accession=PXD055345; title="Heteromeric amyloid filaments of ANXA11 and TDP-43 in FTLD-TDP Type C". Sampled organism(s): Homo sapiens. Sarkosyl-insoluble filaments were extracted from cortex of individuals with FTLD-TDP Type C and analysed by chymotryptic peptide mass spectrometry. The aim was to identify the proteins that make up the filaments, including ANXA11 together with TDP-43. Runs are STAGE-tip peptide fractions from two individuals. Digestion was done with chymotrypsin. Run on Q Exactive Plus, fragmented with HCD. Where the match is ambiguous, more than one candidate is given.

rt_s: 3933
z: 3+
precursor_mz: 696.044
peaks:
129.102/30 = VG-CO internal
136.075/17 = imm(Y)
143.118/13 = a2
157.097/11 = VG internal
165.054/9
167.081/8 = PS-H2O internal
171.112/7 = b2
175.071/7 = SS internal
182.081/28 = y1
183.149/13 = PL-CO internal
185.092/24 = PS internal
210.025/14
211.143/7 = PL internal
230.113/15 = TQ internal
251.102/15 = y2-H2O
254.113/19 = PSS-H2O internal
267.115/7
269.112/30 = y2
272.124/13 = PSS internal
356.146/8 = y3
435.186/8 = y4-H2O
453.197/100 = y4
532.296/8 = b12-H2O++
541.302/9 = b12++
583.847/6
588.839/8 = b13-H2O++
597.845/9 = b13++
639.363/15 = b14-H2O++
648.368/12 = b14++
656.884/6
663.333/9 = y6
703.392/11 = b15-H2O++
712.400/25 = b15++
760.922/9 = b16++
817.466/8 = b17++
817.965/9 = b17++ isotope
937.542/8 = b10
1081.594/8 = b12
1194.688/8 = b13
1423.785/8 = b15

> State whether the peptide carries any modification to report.
No, nothing to report.

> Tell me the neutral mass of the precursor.
2085.110 Da = 3 × (m/z − 1.00728).

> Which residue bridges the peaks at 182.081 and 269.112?
For a gap of 87.031, the match is serine (S), with residue mass 87.032.

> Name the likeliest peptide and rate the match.
AVKGPKGEAVGSITQPLPSSY (99%)

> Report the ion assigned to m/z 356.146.
For m/z 356.146, the assignment is y3: the last 3 residues (SSY), charge 1+.

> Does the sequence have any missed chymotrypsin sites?
Missed sites: 0.

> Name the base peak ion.
That's y4 at m/z 453.197, in other words the last 4 residues (PSSY), charge 1+.